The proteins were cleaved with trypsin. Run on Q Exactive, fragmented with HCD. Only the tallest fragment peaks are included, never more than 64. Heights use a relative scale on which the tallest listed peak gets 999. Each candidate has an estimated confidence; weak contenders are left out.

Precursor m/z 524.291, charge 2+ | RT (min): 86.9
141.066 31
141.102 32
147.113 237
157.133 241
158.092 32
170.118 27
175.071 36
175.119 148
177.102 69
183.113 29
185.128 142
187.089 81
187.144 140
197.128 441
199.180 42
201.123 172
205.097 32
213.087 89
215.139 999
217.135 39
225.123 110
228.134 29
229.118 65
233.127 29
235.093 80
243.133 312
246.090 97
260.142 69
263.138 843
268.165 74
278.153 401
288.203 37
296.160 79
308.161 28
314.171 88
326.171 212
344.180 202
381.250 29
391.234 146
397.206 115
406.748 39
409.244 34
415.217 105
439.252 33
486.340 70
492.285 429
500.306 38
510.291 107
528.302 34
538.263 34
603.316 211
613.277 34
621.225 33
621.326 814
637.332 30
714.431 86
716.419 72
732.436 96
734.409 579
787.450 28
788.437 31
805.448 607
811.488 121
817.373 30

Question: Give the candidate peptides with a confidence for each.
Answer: ELALETLMK [near certain]

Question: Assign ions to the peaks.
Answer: 147.113 -> y1 | 278.153 -> y2 | 391.234 -> y3 | 492.285 -> y4 | 621.326 -> y5 | 734.409 -> y6 | 805.448 -> y7 | 243.133 -> b2 | 314.171 -> b3 | 260.142 -> y2-18 | 603.316 -> y5-18 | 225.123 -> b2-18 | 296.160 -> b3-18 | 409.244 -> b4-18 | 215.139 -> a2 | 157.133 -> int LA-28 | 185.128 -> int LA | 326.171 -> int LET-18 | 344.180 -> int LET | 415.217 -> int ALET